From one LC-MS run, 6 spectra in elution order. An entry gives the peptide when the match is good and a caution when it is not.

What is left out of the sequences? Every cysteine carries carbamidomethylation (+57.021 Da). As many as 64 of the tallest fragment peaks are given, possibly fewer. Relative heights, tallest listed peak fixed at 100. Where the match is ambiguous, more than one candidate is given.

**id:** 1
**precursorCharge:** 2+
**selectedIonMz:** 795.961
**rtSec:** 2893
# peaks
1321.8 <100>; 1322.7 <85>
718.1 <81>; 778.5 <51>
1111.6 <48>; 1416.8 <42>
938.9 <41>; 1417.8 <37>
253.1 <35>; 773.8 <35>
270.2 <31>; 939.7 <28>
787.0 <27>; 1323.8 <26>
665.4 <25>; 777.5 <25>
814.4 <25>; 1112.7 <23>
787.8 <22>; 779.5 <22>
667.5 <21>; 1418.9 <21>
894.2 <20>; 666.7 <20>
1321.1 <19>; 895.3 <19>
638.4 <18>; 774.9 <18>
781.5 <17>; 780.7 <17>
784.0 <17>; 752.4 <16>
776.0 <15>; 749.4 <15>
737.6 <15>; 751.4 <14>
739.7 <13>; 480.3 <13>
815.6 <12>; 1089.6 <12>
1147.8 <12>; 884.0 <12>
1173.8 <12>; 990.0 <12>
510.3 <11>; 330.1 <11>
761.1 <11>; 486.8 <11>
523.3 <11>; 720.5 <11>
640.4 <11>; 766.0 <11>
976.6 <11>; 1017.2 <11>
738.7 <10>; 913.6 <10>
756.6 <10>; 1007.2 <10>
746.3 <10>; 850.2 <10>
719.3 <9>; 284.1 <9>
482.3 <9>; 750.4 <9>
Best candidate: LRPLPTVPWLQDR
How sure: 99%
Monoisotopic mass: 1589.9042 Da
Bond coverage: 7 of 12
Ions assigned: b(2)-NH3 at 253.1, b(2) at 270.2, b(4) at 480.3, y(12)^2 at 739.7, b(7) at 777.5, prec-H2O^2 at 787.0, y(6) at 814.4, y(6) 13C at 815.6, y(7) at 913.6, y(9) at 1111.6, y(9) 13C at 1112.7, b(10) at 1173.8, y(11) at 1321.8, y(11) 13C at 1322.7, b(12) at 1416.8, b(12) 13C at 1417.8

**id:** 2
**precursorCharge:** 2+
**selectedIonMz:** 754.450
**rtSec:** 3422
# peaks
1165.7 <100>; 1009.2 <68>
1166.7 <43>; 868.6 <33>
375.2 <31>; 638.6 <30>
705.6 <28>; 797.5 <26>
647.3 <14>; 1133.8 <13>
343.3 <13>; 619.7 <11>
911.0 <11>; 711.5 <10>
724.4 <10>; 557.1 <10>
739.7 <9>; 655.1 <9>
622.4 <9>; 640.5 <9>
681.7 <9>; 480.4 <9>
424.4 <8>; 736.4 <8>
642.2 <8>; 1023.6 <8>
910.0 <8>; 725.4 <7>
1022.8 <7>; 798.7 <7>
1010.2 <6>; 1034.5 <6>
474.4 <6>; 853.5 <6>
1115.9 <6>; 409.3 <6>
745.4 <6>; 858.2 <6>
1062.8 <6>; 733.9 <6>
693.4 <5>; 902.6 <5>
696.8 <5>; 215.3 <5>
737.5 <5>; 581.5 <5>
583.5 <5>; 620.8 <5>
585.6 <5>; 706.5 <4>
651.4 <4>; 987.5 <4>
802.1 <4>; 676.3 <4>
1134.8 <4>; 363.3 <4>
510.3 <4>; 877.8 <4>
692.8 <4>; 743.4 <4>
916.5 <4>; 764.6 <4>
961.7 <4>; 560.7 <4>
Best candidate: TLQPSIAPLLVPMK
How sure: 90%
Monoisotopic mass: 1506.8844 Da
Bond coverage: 6 of 13
Ions assigned: b(2) at 215.3, b(3) at 343.3, y(3) at 375.2, y(4) at 474.4, b(5)-NH3 at 510.3, y(11)^2 at 583.5, b(6)-H2O at 622.4, y(12)-H2O^2 at 638.6, b(6) at 640.5, y(12)^2 at 647.3, b(7)-H2O at 693.4, b(7) at 711.5, y(7) at 797.5, y(7) 13C at 798.7, y(8) at 868.6, b(11)-H2O at 1115.9, b(11) at 1133.8, b(11) 13C at 1134.8, y(11) at 1165.7, y(11) 13C at 1166.7

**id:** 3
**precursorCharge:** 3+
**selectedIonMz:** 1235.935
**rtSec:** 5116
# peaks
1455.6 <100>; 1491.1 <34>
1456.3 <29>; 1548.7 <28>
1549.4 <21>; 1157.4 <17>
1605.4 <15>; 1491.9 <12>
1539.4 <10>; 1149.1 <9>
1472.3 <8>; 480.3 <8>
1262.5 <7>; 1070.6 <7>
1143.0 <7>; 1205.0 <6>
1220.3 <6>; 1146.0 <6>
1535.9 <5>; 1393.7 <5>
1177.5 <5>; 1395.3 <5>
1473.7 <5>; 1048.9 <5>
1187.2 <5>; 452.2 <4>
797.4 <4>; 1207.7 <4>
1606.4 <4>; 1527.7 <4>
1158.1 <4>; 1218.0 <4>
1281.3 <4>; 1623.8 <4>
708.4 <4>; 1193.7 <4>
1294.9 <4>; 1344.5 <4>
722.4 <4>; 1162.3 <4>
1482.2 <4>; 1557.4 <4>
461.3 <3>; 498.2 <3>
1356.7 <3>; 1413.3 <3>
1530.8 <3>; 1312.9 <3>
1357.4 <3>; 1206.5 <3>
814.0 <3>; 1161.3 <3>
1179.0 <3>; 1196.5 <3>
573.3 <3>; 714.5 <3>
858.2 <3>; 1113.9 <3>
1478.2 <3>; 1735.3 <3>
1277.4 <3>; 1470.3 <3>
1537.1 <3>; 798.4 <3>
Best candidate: (pyro)-QISSVLDAPDGEVVSYDEALQEVGKEDQFIASQR
How sure: 60%
Ions assigned: y(4) at 461.3, b(5)-H2O at 480.3, b(5) at 498.2, b(7)-H2O at 708.4, b(8) at 797.4, b(8) 13C at 798.4, y(20)^2 at 1157.4, b(12)-H2O at 1177.5, b(14) at 1393.7, y(26)^2 at 1455.6, y(27)^2 at 1491.1, y(28)-H2O^2 at 1539.4, y(28)^2 at 1548.7

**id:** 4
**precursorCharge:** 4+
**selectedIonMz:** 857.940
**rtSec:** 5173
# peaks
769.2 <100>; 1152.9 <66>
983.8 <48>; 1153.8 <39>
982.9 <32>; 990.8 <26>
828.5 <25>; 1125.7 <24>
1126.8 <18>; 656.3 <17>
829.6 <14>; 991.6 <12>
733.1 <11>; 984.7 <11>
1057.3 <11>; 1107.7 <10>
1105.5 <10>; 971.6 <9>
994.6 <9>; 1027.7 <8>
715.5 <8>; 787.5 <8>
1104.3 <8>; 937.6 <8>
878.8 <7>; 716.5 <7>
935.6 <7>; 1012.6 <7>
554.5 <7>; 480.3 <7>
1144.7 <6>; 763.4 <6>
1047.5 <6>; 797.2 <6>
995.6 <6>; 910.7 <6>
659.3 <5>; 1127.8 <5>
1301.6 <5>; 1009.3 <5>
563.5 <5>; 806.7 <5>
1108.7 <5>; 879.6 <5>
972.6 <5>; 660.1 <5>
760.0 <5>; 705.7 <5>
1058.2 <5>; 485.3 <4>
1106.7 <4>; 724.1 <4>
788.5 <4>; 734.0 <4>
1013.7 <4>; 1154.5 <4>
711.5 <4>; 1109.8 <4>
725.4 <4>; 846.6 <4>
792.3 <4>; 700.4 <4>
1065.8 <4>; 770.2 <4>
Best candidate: FFHLGIIPSLPNICQVNEMIGNFSGYPVHK
How sure: 90%
Monoisotopic mass: 3427.7210 Da
Bond coverage: 10 of 29
Ions assigned: y(4) at 480.3, y(6) at 700.4, b(6) at 715.5, y(20)^3 at 769.2, y(7) at 787.5, y(7) 13C at 788.5, b(7) at 828.5, b(7) 13C at 829.6, y(15)^2 at 846.6, y(17)^2 at 990.8, b(9)-H2O at 994.6, b(9)-H2O 13C at 995.6, b(9) at 1012.6, b(9) 13C at 1013.7, y(10) at 1105.5, b(10)-H2O at 1107.7, b(10)-H2O 13C at 1108.7, b(10) at 1125.7, b(10) 13C at 1126.8, y(20)^2 at 1152.9

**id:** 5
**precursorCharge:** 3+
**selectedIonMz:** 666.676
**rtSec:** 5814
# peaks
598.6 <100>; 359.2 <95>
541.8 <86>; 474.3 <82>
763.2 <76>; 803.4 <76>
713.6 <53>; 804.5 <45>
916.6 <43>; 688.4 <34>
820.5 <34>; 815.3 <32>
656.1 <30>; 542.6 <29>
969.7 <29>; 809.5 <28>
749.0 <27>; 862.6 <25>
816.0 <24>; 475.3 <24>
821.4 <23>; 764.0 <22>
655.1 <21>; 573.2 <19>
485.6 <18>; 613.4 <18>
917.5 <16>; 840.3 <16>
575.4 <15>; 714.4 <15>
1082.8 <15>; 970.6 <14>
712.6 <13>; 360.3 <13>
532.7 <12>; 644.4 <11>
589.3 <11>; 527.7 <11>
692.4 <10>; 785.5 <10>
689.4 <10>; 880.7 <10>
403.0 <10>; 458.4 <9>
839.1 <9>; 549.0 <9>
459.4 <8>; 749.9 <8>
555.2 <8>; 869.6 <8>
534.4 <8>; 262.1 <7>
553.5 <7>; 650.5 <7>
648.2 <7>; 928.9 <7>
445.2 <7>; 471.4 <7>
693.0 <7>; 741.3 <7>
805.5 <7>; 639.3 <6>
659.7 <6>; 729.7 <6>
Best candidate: DLREVVQELLDDVDPSR
How sure: 99%
Monoisotopic mass: 1997.0065 Da
Bond coverage: 10 of 16
Ions assigned: y(2) at 262.1, y(3) at 359.2, y(3) 13C at 360.3, y(4) at 474.3, y(4) 13C at 475.3, b(8)^2 at 485.6, b(9)^2 at 541.8, y(5) at 573.2, b(10)^2 at 598.6, b(5) at 613.4, b(11)^2 at 656.1, y(6) at 688.4, y(6) 13C at 689.4, b(6) at 712.6, b(12)^2 at 713.6, b(13)^2 at 763.2, y(7) at 803.4, y(7) 13C at 804.5, b(14)^2 at 820.5, y(8) at 916.6, y(8) 13C at 917.5

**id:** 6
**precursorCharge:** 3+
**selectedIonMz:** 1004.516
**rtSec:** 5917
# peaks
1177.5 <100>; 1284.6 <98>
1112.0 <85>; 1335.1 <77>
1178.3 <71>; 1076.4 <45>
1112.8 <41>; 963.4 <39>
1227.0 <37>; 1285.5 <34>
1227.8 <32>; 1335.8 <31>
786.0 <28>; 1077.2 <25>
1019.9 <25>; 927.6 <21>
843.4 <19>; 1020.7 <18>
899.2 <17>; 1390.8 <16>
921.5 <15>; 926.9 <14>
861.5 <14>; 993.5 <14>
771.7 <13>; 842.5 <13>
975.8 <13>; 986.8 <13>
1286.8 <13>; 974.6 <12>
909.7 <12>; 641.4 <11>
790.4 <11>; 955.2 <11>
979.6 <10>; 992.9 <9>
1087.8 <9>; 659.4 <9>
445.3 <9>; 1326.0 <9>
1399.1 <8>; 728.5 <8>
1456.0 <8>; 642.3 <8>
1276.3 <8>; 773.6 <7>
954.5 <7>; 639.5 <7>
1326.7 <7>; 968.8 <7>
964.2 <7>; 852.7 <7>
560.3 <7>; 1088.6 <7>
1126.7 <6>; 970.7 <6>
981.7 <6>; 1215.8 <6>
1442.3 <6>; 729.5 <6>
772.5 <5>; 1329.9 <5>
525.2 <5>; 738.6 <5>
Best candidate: SGAQTDVMALLQLLDAVCESGNVTHLIR
How sure: 99%
Monoisotopic mass: 3010.5216 Da
Bond coverage: 18 of 27
Ions assigned: b(5) at 445.3, b(6) at 560.3, y(5) at 639.5, b(7)-H2O at 641.4, b(7) at 659.4, y(13)^2 at 728.5, y(6) at 738.6, y(14)^2 at 786.0, b(8) at 790.4, y(15)^2 at 842.5, b(9)-H2O at 843.4, y(7) at 852.7, b(9) at 861.5, y(16)^2 at 899.2, y(8) at 909.7, y(17)^2 at 963.4, b(10) at 974.6, y(27)^3 at 975.8, y(9)-NH3 at 979.6, y(18)^2 at 1019.9, y(19)^2 at 1076.4, b(11) at 1087.8, b(11) 13C at 1088.6, y(20)^2 at 1112.0, y(21)^2 at 1177.5, b(23)-H2O^2 at 1178.3, b(12) at 1215.8, y(22)^2 at 1227.0, y(23)^2 at 1284.6, y(24)^2 at 1335.1, y(25)^2 at 1399.1

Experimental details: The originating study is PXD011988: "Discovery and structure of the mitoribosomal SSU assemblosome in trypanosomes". The material is from Trypanosoma brucei brucei TREU927. Experimental condition: strain: TREU927; material: affinity-purified mitoribosomal small subunit assembly intermediate. The digesting enzyme was trypsin. Instrument | LTQ Orbitrap Elite. Expect fragment mass errors of up to 0.5 m/z.